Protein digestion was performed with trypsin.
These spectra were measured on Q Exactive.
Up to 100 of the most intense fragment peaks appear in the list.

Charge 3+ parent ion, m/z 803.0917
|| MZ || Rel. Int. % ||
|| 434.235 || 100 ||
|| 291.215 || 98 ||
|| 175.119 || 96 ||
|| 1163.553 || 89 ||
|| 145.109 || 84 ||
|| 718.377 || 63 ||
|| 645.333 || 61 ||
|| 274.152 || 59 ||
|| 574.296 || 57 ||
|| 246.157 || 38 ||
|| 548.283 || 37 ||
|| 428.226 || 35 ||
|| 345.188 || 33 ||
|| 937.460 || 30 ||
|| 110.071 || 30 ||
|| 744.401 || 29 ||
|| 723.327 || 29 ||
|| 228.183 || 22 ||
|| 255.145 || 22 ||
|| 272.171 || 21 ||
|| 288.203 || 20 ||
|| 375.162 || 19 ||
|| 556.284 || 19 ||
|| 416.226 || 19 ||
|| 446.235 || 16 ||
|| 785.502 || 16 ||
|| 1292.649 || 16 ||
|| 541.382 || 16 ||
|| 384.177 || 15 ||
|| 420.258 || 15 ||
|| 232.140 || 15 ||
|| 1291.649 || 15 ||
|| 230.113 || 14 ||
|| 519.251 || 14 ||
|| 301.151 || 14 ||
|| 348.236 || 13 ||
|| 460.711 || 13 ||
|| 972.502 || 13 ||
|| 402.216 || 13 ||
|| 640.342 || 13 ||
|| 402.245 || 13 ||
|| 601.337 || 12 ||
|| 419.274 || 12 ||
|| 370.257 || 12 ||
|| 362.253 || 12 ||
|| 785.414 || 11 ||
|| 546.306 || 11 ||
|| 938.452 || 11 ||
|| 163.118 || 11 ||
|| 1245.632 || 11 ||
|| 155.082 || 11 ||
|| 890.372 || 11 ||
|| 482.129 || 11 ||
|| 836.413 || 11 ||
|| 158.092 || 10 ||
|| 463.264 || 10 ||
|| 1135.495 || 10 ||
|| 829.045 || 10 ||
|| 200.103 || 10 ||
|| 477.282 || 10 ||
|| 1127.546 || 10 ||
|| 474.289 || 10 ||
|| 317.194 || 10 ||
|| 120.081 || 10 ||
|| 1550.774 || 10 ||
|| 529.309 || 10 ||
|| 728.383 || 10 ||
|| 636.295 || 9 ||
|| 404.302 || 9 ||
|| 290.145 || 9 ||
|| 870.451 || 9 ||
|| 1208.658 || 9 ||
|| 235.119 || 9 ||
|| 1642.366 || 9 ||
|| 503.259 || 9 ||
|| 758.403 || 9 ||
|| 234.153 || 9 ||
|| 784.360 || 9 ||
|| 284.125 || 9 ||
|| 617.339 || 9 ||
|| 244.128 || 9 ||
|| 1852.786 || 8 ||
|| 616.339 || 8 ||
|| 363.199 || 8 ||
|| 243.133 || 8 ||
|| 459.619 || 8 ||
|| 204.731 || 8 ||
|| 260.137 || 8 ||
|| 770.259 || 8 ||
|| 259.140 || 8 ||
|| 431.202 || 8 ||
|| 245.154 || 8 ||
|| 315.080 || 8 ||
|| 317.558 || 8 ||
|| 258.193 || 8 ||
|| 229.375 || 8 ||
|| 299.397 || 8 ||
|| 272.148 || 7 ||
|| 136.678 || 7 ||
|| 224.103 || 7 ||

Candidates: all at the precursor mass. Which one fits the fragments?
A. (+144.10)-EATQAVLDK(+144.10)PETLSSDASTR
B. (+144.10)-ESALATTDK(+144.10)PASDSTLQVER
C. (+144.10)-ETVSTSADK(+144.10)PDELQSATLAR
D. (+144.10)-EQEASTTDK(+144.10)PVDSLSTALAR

Select A ((+144.10)-EATQAVLDK(+144.10)PETLSSDASTR).

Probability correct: 99%
Assignments:
cleaved tag: 145.109
y1-NH3+: 158.092
y1+: 175.119
QA internal: 200.103
TQ internal: 230.113
a1+: 246.157
y2-NH3+: 259.140
b1+: 274.152
ATQ internal: 301.151
a2+: 317.194
b2+: 345.188
y3+: 363.199
K(+144.10)P internal: 370.257
y4-H2O+: 416.226
b3-H2O+: 428.226
y4+: 434.235
b3+: 446.235
b4-H2O+: 556.284
b4+: 574.296
a5+: 617.339
y6+: 636.295
b5+: 645.333
y12++: 718.377
y7+: 723.327
b6+: 744.401
y8+: 836.413
y9+: 937.460
y11+: 1163.553
y13+: 1550.774